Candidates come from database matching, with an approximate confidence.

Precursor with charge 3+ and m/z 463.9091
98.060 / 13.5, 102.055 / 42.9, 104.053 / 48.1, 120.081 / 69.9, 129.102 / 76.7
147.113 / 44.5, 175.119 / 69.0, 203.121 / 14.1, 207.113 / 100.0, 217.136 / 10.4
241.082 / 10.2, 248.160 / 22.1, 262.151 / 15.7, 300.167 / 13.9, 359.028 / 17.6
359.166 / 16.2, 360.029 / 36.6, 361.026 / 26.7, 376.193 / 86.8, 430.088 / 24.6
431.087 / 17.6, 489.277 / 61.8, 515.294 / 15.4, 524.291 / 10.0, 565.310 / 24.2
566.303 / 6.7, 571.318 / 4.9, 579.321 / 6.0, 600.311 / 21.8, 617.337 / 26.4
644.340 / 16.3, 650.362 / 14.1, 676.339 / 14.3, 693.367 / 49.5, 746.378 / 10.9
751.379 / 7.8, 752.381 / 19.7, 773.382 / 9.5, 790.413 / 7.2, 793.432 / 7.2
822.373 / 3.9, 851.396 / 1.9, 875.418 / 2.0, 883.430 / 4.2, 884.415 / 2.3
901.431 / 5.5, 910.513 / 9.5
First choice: KSIWEEQINSR
Probability: 99%
PTMs: none; Molecular formula: C60H96N18O20; Calculated mass: 1388.7048 Da; Precursor error: +0.5 ppm; Bond coverage: 7 of 10; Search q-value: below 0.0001; Taxon: Mus musculus; Observed mass: 1388.705 Da; Order taken from the database: K1-W4
Ion assignments:
102.055 → imm(E)
175.119 → y1
262.151 → y2
300.167 → y5-H2O(2+)
359.166 → y3-NH3
376.193 → y3
489.277 → y4
515.294 → b4
600.311 → y5-NH3
617.337 → y5
644.340 → b5
746.378 → y6
773.382 → b6
875.418 → y7
883.430 → b7-H2O
884.415 → b7-NH3

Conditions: Source organism: Mus musculus. Sample details: material: nuclear extract; extract: GFP-trap immunoprecipitate. Digestion protease: trypsin. Setup: Q Exactive HF-X, HCD.